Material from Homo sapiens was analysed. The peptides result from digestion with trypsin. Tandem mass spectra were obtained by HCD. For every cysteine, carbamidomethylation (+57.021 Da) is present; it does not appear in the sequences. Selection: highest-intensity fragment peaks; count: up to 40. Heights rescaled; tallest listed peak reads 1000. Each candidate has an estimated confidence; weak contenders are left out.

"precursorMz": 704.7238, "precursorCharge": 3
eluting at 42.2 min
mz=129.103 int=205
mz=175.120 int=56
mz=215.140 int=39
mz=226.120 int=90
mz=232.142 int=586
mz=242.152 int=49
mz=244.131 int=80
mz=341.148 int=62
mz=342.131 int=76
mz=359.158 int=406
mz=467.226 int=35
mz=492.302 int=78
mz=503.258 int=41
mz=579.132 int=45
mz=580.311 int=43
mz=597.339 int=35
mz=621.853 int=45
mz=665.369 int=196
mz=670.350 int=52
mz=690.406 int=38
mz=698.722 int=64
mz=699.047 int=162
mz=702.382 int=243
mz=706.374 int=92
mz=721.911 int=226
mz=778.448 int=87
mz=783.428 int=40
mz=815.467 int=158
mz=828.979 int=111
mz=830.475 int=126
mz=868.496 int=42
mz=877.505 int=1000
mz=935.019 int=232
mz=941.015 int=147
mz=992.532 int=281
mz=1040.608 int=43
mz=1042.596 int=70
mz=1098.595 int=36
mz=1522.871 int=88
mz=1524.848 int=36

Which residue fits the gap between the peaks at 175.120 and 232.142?
Peak-to-peak difference 57.022; matches glycine (G), residue mass 57.021.

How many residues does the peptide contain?
20 residues long.

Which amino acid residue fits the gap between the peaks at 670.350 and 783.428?
Gap of 113.078 observed, consistent with residue mass 113.084 for leucine or isoleucine (L/I).

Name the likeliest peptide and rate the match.
KDDPTLLSSGRVQLVVGDGR
Conf.: 99%
Competing matches: none found

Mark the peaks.
y1	175.120
int TL	215.140
b2-H2O	226.120
y2	232.142
int QL	242.152
b2	244.131
b3-H2O	341.148
b3-NH3	342.131
b3	359.158
y5	503.258
y12 2+	621.853
y13 2+	665.369
b6	670.350
prec-H2O 3+	698.722
prec-NH3 3+	699.047
y14 2+	721.911
y15 2+	778.448
b7	783.428
y16 2+	828.979
y17-H2O 2+	868.496
y17 2+	877.505
y18 2+	935.019
b18 2+	941.015
y19 2+	992.532

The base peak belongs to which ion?
The peak at m/z 877.505 is assigned to y17 2+, which represents the last 17 residues (PTLLSSGRVQLVVGDGR), charge 2+.

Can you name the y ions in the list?
y1, y2, y5, y12, y13, y14, y15, y16, y17, y18 and y19.

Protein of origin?
Protein-L-isoaspartate(D-aspartate) O-methyltransferase (PCMT1, P22061), residues 125 to 144.